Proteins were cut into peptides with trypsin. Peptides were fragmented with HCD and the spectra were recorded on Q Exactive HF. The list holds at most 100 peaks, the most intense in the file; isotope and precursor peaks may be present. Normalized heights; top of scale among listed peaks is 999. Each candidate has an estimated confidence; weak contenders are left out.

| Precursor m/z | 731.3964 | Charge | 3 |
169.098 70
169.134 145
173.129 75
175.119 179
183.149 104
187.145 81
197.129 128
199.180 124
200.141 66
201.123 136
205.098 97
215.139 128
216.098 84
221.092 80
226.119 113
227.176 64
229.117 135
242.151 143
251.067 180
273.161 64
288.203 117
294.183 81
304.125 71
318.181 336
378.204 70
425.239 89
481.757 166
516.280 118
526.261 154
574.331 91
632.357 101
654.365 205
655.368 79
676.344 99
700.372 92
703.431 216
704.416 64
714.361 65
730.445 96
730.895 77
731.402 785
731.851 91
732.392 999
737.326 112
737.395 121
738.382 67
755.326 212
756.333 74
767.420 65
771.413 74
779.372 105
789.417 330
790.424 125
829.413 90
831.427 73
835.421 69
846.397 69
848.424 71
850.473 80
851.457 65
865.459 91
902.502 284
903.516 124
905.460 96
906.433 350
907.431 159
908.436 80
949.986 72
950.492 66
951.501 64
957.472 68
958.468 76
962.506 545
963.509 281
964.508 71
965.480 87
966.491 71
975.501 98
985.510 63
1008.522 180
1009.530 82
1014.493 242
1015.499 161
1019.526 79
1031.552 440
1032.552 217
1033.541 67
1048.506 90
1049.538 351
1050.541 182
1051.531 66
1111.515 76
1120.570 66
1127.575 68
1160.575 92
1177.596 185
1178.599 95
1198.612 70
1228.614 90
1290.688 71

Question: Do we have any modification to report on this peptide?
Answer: Yes. Present: oxidation on M1.

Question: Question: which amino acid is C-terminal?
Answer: Arginine, symbol R.

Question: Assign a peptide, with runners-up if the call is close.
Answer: M(+15.99)KLTADLILQSPQYTNALR, 99%

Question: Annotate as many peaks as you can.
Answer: 175.12 (y1 +R), 288.20 (y2 +L), 574.33 (y5 +TNA), 737.40 (y6 +Y), 865.46 (y7 +Q), 962.51 (y8 +P), 481.76 (y8(2+)), 1049.54 (y9 +S), 1177.60 (y10 +Q), 1290.69 (y11 +L), 789.42 (b7), 902.50 (b8 +I), 848.42 (y7-17), 1160.58 (y10-17), 771.41 (b7-18), 790.42 (b7+i), 963.51 (y8+i), 964.51 (y8+2i), 1050.54 (y9+i), 1178.60 (y10+i)

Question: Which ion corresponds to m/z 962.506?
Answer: m/z 962.506 is identified as y8, representing the last 8 residues (PQYTNALR), charge 1+.

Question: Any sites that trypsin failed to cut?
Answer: n = 1; after K2.